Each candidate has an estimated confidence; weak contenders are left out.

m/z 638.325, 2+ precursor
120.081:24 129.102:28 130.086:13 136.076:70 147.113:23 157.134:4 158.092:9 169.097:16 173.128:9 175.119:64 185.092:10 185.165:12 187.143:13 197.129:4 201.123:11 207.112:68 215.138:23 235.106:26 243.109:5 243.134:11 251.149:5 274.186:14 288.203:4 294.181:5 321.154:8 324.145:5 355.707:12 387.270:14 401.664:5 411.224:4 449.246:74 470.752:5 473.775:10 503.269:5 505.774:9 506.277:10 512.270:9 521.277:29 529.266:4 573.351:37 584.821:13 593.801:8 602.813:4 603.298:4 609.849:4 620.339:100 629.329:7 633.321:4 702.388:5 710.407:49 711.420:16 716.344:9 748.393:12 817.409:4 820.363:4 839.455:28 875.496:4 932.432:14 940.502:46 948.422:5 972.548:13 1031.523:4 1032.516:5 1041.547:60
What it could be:
1. AYTTEHWLVR (prob. 99%)
Elemental formula: C59H86N16O16
Theoretical neutral mass: 1274.6408 Da
Matched intensity: 50%
Cleavages seen: 9 of 9
Protein: Dolichyl-diphosphooligosaccharide--protein glycosyltransferase subunit STT3A (STT3A, P46977)
Position in protein: 681-690
Species: Homo sapiens
Precursor neutral mass: 1274.635 Da
Stretches of unproven order: none
Ion assignments: 136.08 immonium Y, 158.09 y1-NH3, 175.12 y1, 207.11 a2, 235.11 b2, 274.19 y2, 324.15 HW internal, 355.71 y5²⁺, 387.27 y3, 411.22 y6-H2O²⁺, 470.75 y7²⁺, 512.27 y8-H2O²⁺, 521.28 y8²⁺, 573.35 y4, 593.80 y9-H2O²⁺, 602.81 y9²⁺, 629.33 precursor-H2O²⁺, 710.41 y5, 839.46 y6, 940.50 y7, 1041.55 y8

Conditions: Taxon: Homo sapiens. Fragmentation was carried out by HCD.